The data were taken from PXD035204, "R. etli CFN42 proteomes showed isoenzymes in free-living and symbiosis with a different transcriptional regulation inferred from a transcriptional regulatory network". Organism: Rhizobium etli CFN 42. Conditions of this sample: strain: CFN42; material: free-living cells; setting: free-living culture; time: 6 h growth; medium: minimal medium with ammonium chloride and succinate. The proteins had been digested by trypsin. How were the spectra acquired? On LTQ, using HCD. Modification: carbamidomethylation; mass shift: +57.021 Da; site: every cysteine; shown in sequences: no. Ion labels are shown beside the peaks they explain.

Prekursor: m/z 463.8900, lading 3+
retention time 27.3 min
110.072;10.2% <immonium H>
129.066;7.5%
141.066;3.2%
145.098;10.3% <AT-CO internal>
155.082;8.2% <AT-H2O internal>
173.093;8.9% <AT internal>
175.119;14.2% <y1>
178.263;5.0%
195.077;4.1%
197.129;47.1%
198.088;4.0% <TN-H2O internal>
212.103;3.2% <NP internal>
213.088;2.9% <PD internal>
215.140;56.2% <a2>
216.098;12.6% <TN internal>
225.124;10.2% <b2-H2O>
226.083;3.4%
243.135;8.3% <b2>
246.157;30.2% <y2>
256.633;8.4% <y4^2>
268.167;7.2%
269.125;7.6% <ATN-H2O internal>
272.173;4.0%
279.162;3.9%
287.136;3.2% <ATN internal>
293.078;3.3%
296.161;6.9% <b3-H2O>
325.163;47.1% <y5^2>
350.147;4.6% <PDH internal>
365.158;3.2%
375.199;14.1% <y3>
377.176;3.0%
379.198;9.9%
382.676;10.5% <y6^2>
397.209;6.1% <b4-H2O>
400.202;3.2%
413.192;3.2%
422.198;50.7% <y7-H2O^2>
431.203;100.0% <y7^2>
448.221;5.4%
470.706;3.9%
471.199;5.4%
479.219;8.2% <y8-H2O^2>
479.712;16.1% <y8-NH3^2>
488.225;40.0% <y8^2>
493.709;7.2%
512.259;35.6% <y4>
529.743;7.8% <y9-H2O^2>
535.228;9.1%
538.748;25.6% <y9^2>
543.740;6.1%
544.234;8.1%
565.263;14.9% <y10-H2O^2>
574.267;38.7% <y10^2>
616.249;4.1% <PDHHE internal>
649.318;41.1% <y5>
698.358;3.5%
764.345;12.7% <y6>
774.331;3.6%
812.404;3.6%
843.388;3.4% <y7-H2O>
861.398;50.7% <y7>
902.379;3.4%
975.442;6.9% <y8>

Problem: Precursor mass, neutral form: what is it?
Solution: The calculation (m/z − 1.00728) × 3 returns 1388.648 Da.

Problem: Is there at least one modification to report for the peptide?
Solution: No modification to report.

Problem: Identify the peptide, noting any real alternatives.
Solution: ELATNPDHHEAR
Probability: 0.99

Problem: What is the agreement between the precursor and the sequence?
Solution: The m/z should be 463.8884 in theory, so the error is +3.5 ppm.

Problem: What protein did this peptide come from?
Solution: Thioredoxin (trxA2, Q2K362), residues 247 to 258.